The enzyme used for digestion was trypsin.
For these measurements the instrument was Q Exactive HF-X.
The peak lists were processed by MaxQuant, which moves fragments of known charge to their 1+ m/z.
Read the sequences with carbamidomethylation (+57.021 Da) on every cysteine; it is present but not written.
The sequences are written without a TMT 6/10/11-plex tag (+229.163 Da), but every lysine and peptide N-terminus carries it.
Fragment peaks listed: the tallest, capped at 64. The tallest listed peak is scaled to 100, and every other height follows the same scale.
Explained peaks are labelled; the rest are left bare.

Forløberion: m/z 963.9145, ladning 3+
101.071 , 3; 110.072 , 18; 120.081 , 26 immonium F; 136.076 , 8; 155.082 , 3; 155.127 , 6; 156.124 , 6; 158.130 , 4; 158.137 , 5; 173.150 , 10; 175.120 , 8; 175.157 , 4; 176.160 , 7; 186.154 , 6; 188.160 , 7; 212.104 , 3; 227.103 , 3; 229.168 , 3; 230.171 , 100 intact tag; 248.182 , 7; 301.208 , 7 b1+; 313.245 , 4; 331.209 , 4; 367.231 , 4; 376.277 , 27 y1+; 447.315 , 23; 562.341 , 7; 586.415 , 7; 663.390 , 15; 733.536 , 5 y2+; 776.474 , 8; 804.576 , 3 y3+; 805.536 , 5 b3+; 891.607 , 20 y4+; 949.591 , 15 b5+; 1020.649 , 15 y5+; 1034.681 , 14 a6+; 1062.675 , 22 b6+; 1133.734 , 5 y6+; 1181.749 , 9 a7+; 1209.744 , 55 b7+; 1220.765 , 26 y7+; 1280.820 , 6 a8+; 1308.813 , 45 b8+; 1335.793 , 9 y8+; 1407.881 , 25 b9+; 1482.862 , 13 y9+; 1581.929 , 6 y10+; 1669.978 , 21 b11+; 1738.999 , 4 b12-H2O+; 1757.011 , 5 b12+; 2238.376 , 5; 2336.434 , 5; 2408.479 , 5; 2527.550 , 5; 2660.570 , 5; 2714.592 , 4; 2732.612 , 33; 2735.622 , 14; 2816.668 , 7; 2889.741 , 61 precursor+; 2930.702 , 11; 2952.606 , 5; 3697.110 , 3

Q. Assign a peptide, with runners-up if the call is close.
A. AFKGSIFVVFDSIESAKK
Certainty: very high